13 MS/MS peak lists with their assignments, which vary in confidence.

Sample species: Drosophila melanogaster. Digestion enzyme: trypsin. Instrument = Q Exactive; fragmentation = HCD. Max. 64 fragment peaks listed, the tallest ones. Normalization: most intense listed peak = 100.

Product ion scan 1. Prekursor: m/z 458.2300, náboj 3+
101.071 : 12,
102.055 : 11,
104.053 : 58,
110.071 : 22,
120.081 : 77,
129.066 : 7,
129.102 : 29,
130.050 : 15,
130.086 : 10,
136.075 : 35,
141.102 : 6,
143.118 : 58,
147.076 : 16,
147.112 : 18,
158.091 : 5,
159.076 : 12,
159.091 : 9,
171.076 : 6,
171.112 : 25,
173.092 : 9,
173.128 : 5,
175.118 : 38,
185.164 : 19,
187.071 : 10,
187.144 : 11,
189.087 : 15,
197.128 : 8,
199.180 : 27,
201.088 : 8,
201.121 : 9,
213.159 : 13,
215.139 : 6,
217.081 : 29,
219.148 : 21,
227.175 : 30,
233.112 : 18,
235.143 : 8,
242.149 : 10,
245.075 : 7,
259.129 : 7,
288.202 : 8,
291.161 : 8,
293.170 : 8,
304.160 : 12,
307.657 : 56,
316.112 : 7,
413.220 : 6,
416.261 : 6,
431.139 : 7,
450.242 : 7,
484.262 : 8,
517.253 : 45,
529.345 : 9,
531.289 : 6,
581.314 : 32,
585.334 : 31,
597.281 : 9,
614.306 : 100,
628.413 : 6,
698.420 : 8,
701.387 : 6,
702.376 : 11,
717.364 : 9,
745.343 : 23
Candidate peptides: {"FVDAEDLPATHR selected as M+2": "55%"}
Labelled peaks:
* 175.118 = y1
* 413.220 = y3
* 484.262 = y4
* 581.314 = y5
* 291.161 = y5++
* 158.091 = y1-NH3
* 219.148 = a2
* 102.055 = imm E
* 110.071 = imm H
* 120.081 = imm F

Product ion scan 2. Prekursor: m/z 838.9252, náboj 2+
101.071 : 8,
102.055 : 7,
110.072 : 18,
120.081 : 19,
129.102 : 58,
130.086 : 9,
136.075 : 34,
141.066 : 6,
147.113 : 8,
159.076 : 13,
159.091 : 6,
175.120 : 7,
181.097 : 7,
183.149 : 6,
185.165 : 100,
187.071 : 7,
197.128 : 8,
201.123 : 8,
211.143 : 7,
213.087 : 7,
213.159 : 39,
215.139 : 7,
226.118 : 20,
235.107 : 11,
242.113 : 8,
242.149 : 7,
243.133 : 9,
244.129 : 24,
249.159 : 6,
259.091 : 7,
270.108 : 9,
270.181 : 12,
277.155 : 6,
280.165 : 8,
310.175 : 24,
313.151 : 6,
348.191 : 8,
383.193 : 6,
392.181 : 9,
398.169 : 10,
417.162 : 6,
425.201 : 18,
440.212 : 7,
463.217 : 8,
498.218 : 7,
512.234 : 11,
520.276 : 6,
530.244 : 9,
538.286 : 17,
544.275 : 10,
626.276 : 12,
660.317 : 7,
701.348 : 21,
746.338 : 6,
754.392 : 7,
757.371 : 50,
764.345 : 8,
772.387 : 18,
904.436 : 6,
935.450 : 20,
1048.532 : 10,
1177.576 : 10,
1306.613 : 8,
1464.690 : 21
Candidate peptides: {"VLGTEELYAYLDKY": "99%"}
Formula: C79H117N15O25
Precursor mass error: +0.8 ppm
Backbone bonds with an ion: 11 of 13
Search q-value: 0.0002
Order not shown by the fragments: V1-L2, K13-Y14
Labelled peaks:
* 310.175 = y2
* 425.201 = y3
* 538.286 = y4
* 701.348 = y5
* 772.387 = y6
* 935.450 = y7
* 1048.532 = y8
* 1177.576 = y9
* 1306.613 = y10
* 1464.690 = y12
* 213.159 = b2
* 270.181 = b3
* 520.276 = y4-H2O
* 185.165 = a2
* 141.066 = internal GT-H2O
* 159.076 = internal GT
* 215.139 = internal EL-CO
* 235.107 = internal YA
* 243.133 = internal EL
* 244.129 = internal DK
* 249.159 = internal LY-CO
* 259.091 = internal EE
* 277.155 = internal LY
* 348.191 = internal LYA
* 392.181 = internal YLD
* 398.169 = internal YAY
* 417.162 = internal GTEE
* 463.217 = internal AYLD
* 102.055 = imm E
* 136.075 = imm Y

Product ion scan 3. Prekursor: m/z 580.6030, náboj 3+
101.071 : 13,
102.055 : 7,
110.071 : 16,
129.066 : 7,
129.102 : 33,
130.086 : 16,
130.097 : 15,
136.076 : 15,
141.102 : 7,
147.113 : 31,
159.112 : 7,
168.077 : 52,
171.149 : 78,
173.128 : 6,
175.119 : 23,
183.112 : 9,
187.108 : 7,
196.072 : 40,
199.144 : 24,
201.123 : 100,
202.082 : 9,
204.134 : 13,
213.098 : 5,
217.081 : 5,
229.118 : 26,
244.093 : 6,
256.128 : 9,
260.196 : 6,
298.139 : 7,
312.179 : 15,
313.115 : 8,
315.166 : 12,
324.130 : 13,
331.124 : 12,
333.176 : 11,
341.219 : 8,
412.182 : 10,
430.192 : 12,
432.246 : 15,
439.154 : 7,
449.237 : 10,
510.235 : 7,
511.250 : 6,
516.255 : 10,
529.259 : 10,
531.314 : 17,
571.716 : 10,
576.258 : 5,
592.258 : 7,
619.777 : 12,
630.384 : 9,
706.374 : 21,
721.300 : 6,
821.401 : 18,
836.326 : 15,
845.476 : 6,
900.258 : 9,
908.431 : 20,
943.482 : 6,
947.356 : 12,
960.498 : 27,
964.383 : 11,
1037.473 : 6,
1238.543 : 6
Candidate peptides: {"DLSSVSNESN[Deamidated]GSLHHR": "99%"}
Formula: C69H110N24O29
Precursor mass error: +0.1 ppm
Backbone bonds with an ion: 10 of 15
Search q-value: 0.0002
Order not shown by the fragments: D1-L2, S3-V5, G11-L13
Labelled peaks:
* 175.119 = y1
* 312.179 = y2
* 449.237 = y3
* 706.374 = y6
* 821.401 = y7
* 908.431 = y8
* 1037.473 = y9
* 576.258 = y10++
* 1238.543 = y11
* 619.777 = y11++
* 229.118 = b2
* 510.235 = y9-H2O++
* 298.139 = b3-H2O
* 201.123 = a2
* 313.115 = internal SNE-H2O
* 331.124 = internal SNE
* 430.192 = internal VSNE
* 102.055 = imm E
* 110.071 = imm H

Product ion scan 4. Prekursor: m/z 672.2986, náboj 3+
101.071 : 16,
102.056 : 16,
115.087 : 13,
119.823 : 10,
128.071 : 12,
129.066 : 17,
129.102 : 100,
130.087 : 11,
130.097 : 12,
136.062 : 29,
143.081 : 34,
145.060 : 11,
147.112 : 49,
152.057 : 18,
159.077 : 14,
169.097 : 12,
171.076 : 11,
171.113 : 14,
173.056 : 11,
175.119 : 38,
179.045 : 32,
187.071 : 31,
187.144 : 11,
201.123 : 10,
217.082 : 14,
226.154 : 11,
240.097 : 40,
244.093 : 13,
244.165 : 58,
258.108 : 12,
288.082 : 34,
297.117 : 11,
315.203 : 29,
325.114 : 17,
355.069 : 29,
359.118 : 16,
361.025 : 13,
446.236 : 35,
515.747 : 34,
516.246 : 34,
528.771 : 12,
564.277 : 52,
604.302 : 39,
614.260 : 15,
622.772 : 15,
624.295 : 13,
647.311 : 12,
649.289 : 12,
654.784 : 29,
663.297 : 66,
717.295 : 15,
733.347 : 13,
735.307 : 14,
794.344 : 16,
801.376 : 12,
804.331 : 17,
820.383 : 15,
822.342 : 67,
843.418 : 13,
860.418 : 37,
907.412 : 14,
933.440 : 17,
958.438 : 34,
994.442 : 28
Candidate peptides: {"RADSSMSSPTSSSEGTPSSR selected as M+1": "90%"}
Formula: C76H128N26O36S
Backbone bonds with an ion: 9 of 19
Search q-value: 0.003
Order not shown by the fragments: R1-S7, P9-T10, G15-T16, P17-S19
Labelled peaks:
* 175.119 = y1
* 446.236 = y4
* 604.302 = y6
* 733.347 = y7
* 820.383 = y8
* 907.412 = y9
* 994.442 = y10
* 735.307 = b7
* 822.342 = b8
* 717.295 = b7-H2O
* 804.331 = b8-H2O
* 794.344 = a8
* 102.056 = imm E

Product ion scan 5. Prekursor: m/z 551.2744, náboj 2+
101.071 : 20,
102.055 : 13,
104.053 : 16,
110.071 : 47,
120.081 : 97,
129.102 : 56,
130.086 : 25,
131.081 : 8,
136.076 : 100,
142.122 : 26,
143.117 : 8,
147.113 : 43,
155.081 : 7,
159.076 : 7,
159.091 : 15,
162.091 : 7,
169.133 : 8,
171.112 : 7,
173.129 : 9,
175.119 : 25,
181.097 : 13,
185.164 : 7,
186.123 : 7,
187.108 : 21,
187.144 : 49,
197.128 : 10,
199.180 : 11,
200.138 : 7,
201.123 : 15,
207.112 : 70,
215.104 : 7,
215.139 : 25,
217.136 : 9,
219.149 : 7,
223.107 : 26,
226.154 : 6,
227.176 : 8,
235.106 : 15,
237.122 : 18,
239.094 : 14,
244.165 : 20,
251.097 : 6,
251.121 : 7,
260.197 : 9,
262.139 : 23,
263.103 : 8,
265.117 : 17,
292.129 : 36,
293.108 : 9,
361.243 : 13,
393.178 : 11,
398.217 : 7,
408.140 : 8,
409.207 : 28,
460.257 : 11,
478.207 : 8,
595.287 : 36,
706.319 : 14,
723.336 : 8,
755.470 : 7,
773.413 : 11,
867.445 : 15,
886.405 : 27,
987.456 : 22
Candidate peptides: {"ITYQWFDK selected as M+1": "99%"}
Formula: C54H73N11O14
Backbone bonds with an ion: 6 of 7
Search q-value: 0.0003
Order not shown by the fragments: Y3-Q4
Labelled peaks:
* 147.113 = y1
* 262.139 = y2
* 409.207 = y3
* 595.287 = y4
* 886.405 = y6
* 987.456 = y7
* 215.139 = b2
* 129.102 = y1-H2O
* 130.086 = y1-NH3
* 706.319 = y5-NH3
* 197.128 = b2-H2O
* 187.144 = a2
* 235.106 = internal FD-CO
* 237.122 = internal TY-CO
* 263.103 = internal FD
* 265.117 = internal TY
* 292.129 = internal YQ
* 393.178 = internal TYQ
* 478.207 = internal YQW
* 101.071 = imm Q
* 120.081 = imm F
* 136.076 = imm Y
* 159.091 = imm W

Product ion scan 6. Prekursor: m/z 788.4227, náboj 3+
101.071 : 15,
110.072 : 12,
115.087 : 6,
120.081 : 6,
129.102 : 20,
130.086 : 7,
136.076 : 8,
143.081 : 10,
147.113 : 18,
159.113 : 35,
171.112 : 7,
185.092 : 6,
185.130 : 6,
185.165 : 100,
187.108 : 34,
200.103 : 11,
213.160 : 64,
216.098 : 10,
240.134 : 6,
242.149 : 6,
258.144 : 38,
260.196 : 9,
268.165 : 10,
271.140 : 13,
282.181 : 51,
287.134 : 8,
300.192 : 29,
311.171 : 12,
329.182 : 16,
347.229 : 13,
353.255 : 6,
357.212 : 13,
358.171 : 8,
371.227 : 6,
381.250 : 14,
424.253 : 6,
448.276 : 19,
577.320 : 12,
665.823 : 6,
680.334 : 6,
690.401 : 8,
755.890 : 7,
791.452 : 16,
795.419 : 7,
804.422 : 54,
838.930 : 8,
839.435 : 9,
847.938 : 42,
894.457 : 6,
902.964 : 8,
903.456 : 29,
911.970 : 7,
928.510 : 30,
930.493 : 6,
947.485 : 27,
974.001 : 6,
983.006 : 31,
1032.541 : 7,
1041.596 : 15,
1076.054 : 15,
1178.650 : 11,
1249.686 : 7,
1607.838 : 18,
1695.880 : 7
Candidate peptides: {"IVSVAAQSPSSSAHLHTLETSLK": "75%"}
Labelled peaks:
* 147.113 = y1
* 260.196 = y2
* 347.229 = y3
* 448.276 = y4
* 577.320 = y5
* 690.401 = y6
* 791.452 = y7
* 928.510 = y8
* 1041.596 = y9
* 1178.650 = y10
* 1249.686 = y11
* 755.890 = y14++
* 1607.838 = y15
* 804.422 = y15++
* 847.938 = y16++
* 911.970 = y17++
* 947.485 = y18++
* 983.006 = y19++
* 1032.541 = y20++
* 1076.054 = y21++
* 213.160 = b2
* 300.192 = b3
* 129.102 = y1-H2O
* 130.086 = y1-NH3
* 795.419 = y15-H2O++
* 838.930 = y16-H2O++
* 902.964 = y17-H2O++
* 903.456 = y17-NH3++
* 974.001 = y19-H2O++
* 282.181 = b3-H2O
* 381.250 = b4-H2O
* 185.165 = a2
* 115.087 = internal AA-CO
* 143.081 = internal AA
* 159.113 = internal VS-CO
* 171.112 = internal VA
* 185.092 = internal SP
* 187.108 = internal VS
* 200.103 = internal AQ
* 216.098 = internal QS
* 240.134 = internal SVA-H2O
* 242.149 = internal VAA
* 258.144 = internal SVA
* 271.140 = internal AAQ
* 287.134 = internal AQS
* 329.182 = internal SVAA
* 357.212 = internal VSVA
* 358.171 = internal AAQS
* 101.071 = imm Q
* 110.072 = imm H
* 839.435 = y16-H2O++ iso1

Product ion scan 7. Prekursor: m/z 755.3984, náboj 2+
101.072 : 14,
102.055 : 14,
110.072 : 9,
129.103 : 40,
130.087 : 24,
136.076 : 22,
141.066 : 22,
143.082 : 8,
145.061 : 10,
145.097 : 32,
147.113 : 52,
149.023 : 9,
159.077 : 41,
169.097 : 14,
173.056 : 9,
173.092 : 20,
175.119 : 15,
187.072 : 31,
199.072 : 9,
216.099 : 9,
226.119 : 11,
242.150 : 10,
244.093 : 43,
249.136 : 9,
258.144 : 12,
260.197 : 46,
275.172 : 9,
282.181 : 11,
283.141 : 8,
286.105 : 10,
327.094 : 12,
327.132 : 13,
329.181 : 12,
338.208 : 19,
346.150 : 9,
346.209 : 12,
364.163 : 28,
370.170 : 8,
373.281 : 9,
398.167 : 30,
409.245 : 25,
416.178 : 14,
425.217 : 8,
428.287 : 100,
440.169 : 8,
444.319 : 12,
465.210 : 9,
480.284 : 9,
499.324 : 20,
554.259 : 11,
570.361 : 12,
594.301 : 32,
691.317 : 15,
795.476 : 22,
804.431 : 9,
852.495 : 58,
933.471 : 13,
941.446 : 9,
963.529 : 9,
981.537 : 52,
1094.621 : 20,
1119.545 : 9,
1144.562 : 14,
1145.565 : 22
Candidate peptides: {"TAN[Deamidated]GAIEGPQAAPAIK": "98%"}
Formula: C65H108N18O23
Precursor mass error: -0.8 ppm
Backbone bonds with an ion: 10 of 15
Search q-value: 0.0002
Order not shown by the fragments: T1-A2, N3-A5, P9-Q10, P13-A14
Labelled peaks:
* 147.113 = y1
* 260.197 = y2
* 428.287 = y4
* 499.324 = y5
* 570.361 = y6
* 795.476 = y8
* 852.495 = y9
* 981.537 = y10
* 1094.621 = y11
* 173.092 = b2
* 416.178 = b5
* 129.103 = y1-H2O
* 130.087 = y1-NH3
* 963.529 = y10-H2O
* 327.132 = b4-H2O
* 398.167 = b5-H2O
* 145.097 = a2
* 143.082 = internal AA
* 145.061 = internal N[Deamidated]G-CO
* 159.077 = internal AN[Deamidated]-CO
* 169.097 = internal AP
* 173.056 = internal N[Deamidated]G
* 187.072 = internal AN[Deamidated]
* 226.119 = internal PQ
* 242.150 = internal GAI
* 244.093 = internal AN[Deamidated]G
* 282.181 = internal PAI
* 283.141 = internal GPQ
* 101.072 = imm Q
* 102.055 = imm E

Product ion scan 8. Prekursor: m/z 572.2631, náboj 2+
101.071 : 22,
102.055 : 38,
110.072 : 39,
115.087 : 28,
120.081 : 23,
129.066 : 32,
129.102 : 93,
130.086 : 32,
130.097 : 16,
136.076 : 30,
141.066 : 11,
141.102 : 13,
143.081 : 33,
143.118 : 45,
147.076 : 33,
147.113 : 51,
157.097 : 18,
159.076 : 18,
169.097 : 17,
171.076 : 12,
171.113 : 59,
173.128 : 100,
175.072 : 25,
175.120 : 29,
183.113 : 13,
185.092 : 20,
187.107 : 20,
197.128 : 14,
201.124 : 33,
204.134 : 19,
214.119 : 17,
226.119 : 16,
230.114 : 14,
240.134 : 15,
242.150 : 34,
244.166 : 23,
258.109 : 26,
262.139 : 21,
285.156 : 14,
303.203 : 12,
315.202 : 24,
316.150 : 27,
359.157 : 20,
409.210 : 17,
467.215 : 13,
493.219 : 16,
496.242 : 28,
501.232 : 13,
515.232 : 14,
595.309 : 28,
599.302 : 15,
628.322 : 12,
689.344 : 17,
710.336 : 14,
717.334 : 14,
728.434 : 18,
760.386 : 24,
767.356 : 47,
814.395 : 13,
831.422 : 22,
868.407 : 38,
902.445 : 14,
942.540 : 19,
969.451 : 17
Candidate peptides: {"SSTTGDVSFDK": "99%"}
Formula: C47H74N12O21
Precursor mass error: +2.2 ppm
Backbone bonds with an ion: 9 of 10
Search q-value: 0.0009
Order not shown by the fragments: none
Labelled peaks:
* 147.113 = y1
* 262.139 = y2
* 409.210 = y3
* 496.242 = y4
* 595.309 = y5
* 710.336 = y6
* 767.356 = y7
* 868.407 = y8
* 969.451 = y9
* 175.072 = b2
* 129.102 = y1-H2O
* 130.086 = y1-NH3
* 258.109 = b3-H2O
* 359.157 = b4-H2O
* 147.076 = a2
* 120.081 = imm F

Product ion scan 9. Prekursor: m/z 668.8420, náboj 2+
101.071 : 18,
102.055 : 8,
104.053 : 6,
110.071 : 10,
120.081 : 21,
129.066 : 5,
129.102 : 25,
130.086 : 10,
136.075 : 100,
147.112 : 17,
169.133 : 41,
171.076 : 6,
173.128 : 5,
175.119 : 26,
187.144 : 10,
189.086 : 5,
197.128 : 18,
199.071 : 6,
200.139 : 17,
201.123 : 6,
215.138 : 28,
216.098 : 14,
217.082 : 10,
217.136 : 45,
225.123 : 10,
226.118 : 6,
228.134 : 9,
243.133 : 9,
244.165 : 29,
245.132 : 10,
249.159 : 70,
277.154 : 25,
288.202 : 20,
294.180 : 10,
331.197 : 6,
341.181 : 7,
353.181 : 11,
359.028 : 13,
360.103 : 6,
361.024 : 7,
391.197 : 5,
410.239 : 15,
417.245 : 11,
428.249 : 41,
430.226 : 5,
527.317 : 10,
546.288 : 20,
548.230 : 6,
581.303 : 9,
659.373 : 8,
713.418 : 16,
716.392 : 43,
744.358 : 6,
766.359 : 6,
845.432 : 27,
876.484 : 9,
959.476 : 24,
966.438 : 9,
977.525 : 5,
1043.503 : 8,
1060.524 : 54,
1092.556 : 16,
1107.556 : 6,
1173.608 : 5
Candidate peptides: {"YLTNEGIEELR": "99%"}
Formula: C58H93N15O21
Precursor mass error: +1.8 ppm
Backbone bonds with an ion: 10 of 10
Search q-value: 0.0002
Order not shown by the fragments: none
Labelled peaks:
* 175.119 = y1
* 288.202 = y2
* 417.245 = y3
* 546.288 = y4
* 659.373 = y5
* 716.392 = y6
* 845.432 = y7
* 959.476 = y8
* 1060.524 = y9
* 1173.608 = y10
* 277.154 = b2
* 1043.503 = y9-NH3
* 249.159 = a2
* 187.144 = internal LT-CO
* 197.128 = internal LT-H2O
* 215.138 = internal LT
* 216.098 = internal TN
* 225.123 = internal IE-H2O
* 243.133 = internal IE
* 102.055 = imm E
* 136.075 = imm Y

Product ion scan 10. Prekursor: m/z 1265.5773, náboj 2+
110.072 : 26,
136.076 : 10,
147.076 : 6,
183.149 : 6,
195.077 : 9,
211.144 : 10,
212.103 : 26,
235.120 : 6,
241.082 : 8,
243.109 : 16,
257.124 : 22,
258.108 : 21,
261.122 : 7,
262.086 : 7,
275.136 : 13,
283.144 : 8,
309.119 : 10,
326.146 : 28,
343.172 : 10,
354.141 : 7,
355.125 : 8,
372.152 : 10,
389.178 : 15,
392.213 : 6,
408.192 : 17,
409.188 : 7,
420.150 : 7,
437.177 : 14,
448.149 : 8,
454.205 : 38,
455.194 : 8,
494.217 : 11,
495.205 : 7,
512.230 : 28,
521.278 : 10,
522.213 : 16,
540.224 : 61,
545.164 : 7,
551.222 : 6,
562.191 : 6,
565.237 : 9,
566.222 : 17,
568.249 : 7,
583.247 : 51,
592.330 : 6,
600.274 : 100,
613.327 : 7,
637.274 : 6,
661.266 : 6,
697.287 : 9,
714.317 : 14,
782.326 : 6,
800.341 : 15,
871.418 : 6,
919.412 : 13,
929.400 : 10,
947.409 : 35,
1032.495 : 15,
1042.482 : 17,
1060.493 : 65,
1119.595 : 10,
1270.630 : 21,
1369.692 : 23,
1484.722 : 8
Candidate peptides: {"EAMAHPYFLPIVN[Deamidated]GQM[Oxidation]NPNNQQ": "99%"}
Formula: C110H164N30O35S2
Precursor mass error: -0.6 ppm
Backbone bonds with an ion: 13 of 21
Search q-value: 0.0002
Order not shown by the fragments: E1-H5, P10-I11, G14-M16, P18-N19
Labelled peaks:
* 147.076 = y1
* 275.136 = y2
* 389.178 = y3
* 600.274 = y5
* 714.317 = y6
* 540.224 = b5
* 637.274 = b6
* 800.341 = b7
* 947.409 = b8
* 1060.493 = b9
* 1270.630 = b11
* 1369.692 = b12
* 1484.722 = b13
* 257.124 = y2-H2O
* 258.108 = y2-NH3
* 372.152 = y3-NH3
* 583.247 = y5-NH3
* 697.287 = y6-NH3
* 522.213 = b5-H2O
* 782.326 = b7-H2O
* 929.400 = b8-H2O
* 1042.482 = b9-H2O
* 512.230 = a5
* 919.412 = a8
* 1032.495 = a9
* 183.149 = internal LP-CO
* 211.144 = internal LP
* 212.103 = internal NP
* 235.120 = internal HP
* 243.109 = internal NQ
* 261.122 = internal PY
* 262.086 = internal M[Oxidation]N
* 326.146 = internal NPN
* 408.192 = internal PYF
* 448.149 = internal N[Deamidated]GQM[Oxidation]
* 454.205 = internal PNNQ
* 521.278 = internal PYFL
* 110.072 = imm H
* 136.076 = imm Y

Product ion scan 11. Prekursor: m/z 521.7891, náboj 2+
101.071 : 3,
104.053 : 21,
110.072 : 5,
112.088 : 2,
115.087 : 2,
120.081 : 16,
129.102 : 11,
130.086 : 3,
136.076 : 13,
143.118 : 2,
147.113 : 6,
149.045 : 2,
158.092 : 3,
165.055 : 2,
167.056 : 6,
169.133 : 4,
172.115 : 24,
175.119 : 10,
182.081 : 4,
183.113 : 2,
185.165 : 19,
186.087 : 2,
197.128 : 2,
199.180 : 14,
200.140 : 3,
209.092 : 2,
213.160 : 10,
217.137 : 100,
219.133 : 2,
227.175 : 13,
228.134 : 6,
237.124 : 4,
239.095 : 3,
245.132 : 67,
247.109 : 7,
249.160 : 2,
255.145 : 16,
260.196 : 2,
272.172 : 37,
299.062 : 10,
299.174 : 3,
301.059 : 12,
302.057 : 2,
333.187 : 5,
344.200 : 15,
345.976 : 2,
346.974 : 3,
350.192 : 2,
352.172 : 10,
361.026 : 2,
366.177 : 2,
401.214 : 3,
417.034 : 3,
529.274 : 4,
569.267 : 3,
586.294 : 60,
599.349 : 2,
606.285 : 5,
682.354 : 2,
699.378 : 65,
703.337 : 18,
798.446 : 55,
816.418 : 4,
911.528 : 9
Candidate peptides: {"MLVLGQEPR": "99%"}
Formula: C45H79N13O13S
Precursor mass error: -0.4 ppm
Backbone bonds with an ion: 8 of 8
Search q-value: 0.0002
Order not shown by the fragments: none
Labelled peaks:
* 175.119 = y1
* 272.172 = y2
* 401.214 = y3
* 529.274 = y4
* 586.294 = y5
* 699.378 = y6
* 350.192 = y6++
* 798.446 = y7
* 911.528 = y8
* 245.132 = b2
* 344.200 = b3
* 158.092 = y1-NH3
* 255.145 = y2-NH3
* 569.267 = y5-NH3
* 682.354 = y6-NH3
* 217.137 = a2
* 185.165 = internal LV-CO
* 186.087 = internal GQ
* 213.160 = internal LV
* 299.174 = internal LGQ
* 101.071 = imm Q
* 104.053 = imm M
* 112.088 = imm R-NH3

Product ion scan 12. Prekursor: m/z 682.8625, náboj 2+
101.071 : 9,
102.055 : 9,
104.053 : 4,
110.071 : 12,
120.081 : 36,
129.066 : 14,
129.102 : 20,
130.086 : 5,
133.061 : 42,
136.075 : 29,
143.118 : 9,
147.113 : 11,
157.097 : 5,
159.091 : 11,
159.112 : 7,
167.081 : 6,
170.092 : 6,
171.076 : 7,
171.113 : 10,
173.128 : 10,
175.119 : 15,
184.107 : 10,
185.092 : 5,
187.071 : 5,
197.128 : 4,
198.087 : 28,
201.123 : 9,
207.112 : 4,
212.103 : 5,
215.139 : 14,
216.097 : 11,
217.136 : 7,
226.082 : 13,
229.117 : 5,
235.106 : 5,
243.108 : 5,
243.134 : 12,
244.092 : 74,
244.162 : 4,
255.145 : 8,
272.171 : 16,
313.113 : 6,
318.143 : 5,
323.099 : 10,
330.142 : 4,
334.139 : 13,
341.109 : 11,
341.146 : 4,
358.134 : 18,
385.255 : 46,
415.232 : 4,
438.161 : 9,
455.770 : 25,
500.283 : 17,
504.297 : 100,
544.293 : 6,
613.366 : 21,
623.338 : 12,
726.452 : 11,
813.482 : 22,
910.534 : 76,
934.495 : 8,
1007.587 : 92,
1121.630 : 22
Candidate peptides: {"N[Deamidated]QNPPSLLDLPR": "80%", "NQ[Deamidated]NPPSLLDLPR": "15%"}
Localization is not certain.
Labelled peaks for the first candidate:
* 175.119 = y1
* 272.171 = y2
* 385.255 = y3
* 500.283 = y4
* 613.366 = y5
* 726.452 = y6
* 813.482 = y7
* 910.534 = y8
* 455.770 = y8++
* 1007.587 = y9
* 504.297 = y9++
* 1121.630 = y10
* 244.092 = b2
* 358.134 = b3
* 255.145 = y2-NH3
* 226.082 = b2-H2O
* 341.109 = b3-NH3
* 438.161 = b4-NH3
* 216.097 = a2
* 330.142 = a3
* 157.097 = internal PS-CO
* 167.081 = internal PS-H2O
* 173.128 = internal SL-CO
* 184.107 = internal NP-CO
* 185.092 = internal PS
* 201.123 = internal SL
* 212.103 = internal NP
* 229.117 = internal LD
* 243.108 = internal QN
* 623.338 = internal PPSLLD
* 101.071 = imm Q

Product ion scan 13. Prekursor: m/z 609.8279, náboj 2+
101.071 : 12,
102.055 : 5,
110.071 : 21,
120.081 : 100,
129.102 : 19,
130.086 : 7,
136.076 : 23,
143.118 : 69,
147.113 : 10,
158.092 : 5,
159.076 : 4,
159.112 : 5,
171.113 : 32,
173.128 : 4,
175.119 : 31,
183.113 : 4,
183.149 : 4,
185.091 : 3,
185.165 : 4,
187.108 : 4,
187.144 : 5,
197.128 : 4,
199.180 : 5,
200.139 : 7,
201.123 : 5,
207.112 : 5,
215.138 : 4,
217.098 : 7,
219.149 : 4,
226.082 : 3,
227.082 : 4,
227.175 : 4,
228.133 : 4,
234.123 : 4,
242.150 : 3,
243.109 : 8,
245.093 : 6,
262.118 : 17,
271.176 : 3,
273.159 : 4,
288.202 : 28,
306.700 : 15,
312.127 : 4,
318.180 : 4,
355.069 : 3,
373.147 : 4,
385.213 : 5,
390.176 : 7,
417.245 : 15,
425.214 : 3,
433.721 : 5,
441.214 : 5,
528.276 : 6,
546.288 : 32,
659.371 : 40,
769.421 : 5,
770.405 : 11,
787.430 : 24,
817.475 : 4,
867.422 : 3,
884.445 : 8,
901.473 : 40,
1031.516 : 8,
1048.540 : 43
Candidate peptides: {"AVFNQLEEIR": "99%"}
Formula: C54H87N15O17
Precursor mass error: +0.7 ppm
Backbone bonds with an ion: 8 of 9
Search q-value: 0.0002
Order not shown by the fragments: A1-V2
Labelled peaks:
* 175.119 = y1
* 288.202 = y2
* 417.245 = y3
* 546.288 = y4
* 659.371 = y5
* 787.430 = y6
* 901.473 = y7
* 1048.540 = y8
* 171.113 = b2
* 318.180 = b3
* 158.092 = y1-NH3
* 271.176 = y2-NH3
* 528.276 = y4-H2O
* 769.421 = y6-H2O
* 770.405 = y6-NH3
* 385.213 = y6-H2O++
* 884.445 = y7-NH3
* 1031.516 = y8-NH3
* 143.118 = a2
* 234.123 = internal FN-CO
* 242.150 = internal QL
* 243.109 = internal NQ
* 262.118 = internal FN
* 390.176 = internal FNQ
* 101.071 = imm Q
* 102.055 = imm E
* 120.081 = imm F